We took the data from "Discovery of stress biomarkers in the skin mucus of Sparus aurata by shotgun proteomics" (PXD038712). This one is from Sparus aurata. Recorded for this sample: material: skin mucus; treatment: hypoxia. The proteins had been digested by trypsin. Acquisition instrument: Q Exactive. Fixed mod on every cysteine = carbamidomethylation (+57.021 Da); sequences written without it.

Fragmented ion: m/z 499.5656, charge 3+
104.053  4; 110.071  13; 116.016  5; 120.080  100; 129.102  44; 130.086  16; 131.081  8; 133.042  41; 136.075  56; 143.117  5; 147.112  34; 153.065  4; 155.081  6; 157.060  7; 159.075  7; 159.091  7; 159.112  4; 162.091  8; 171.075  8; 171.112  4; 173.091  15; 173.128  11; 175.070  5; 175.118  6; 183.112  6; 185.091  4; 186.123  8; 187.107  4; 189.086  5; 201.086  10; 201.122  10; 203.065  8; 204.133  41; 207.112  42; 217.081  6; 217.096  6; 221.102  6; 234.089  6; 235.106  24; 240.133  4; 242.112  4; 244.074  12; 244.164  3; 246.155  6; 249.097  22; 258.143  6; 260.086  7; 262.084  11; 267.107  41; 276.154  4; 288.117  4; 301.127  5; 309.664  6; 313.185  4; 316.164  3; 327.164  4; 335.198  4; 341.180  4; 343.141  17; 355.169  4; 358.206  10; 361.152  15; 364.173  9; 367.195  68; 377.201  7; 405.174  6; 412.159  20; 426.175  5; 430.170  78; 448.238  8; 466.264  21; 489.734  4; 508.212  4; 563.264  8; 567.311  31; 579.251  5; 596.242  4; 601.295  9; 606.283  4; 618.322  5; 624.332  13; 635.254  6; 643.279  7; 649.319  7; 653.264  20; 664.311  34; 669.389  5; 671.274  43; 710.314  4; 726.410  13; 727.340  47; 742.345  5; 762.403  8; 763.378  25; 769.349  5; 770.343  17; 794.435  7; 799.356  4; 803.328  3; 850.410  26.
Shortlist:
1. EHYPSGVCTVYGK (very high)
PTMs: only the fixed ones | Molecular formula: C66H97N17O21S | Precursor error: -1.1 ppm | Share of listed intensity explained: 58% | Observed mass: 1495.675 Da | Order taken from the database: E1-H2, P4-G6
Peak assignments: imm. H 110.071; y1-H2O+ 129.102; y1-NH3+ 130.086; imm. C(cam) 133.042; imm. Y 136.075; y1+ 147.112; int(TV-CO) 173.128; int(TV-H2O) 183.112; int(PS) 185.091; y2-H2O+ 186.123; y2-NH3+ 187.107; int(TV) 201.122; y2+ 204.133; int(CT-CO) 234.089; int(PSG) 242.112; int(CT-H2O) 244.074; b2-H2O+ 249.097; int(CT) 262.084; b2+ 267.107; int(HY) 301.127; int(PSGV) 341.180; int(VCT-H2O) 343.141; y6-H2O++ 355.169; int(VCT) 361.152; y6++ 364.173; y3+ 367.195; int(YPSG) 405.174; b3-H2O+ 412.159; b3+ 430.170; y4+ 466.264; y5+ 567.311; b5-H2O+ 596.242; a6+ 643.279; b6-H2O+ 653.264; b6+ 671.274; y6-NH3+ 710.314; y6+ 727.340; a7+ 742.345; b7+ 770.343
Further peaks fit a co-eluting peptide: FSVTDATEK (2+), giving b2+ 235.106; y2+ 276.154; y3+ 377.201; y4+ 448.238; y5+ 563.264; y6+ 664.311; y7+ 763.378; y8+ 850.410